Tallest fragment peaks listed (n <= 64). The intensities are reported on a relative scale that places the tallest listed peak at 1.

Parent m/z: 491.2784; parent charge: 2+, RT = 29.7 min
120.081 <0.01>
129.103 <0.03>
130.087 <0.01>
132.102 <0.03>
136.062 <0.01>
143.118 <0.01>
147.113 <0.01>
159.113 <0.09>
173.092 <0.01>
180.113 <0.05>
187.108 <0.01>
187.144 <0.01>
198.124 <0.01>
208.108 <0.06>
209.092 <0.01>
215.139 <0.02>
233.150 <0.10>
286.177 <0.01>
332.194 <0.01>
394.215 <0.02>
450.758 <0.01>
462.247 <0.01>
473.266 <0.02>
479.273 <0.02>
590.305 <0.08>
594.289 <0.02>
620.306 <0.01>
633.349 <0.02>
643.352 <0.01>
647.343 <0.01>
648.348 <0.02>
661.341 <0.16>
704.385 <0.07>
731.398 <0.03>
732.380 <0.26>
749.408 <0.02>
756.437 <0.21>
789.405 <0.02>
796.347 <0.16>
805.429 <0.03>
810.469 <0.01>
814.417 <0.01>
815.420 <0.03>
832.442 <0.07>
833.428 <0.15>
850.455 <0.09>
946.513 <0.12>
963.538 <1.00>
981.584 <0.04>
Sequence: QPPRQAATL
Certainty: near certain, 99%
Mods: none
Elemental formula: C42H72N14O13
Explained intensity: 42%
Backbone bonds with an ion: 4 of 8
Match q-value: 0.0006
Protein: Homeobox protein Hox-A9 (HOXA9, P31269)
Location: 37-45
Organism: Homo sapiens
Neutral mass: 980.542 Da
Stretches of unproven order: Q1-P2, P3-R4, Q5-A7
Assignments: 132.102 [y1], 173.092 [int AT], 198.124 [a2], 208.108 [b2-18], 209.092 [b2-17], 215.139 [y2-18], 233.150 [y2], 286.177 [y3-18], 462.247 [b4-17], 479.273 [b4], 590.305 [b5-17], 661.341 [b6-17], 731.398 [b7-18], 732.380 [b7-17], 749.408 [b7], 756.437 [y7], 832.442 [b8-18], 833.428 [b8-17], 850.455 [b8]

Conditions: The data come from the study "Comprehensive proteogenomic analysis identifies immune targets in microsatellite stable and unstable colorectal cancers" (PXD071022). Sample from Homo sapiens. Sample details: material: primary tumor tissue (colon); clinical group: gastrointestinal stromal tumor; extract: HLA class I peptides (W6/32 immunoprecipitation). Proteolytic digestion was not part of the sample preparation. Acquired on Orbitrap Ascend.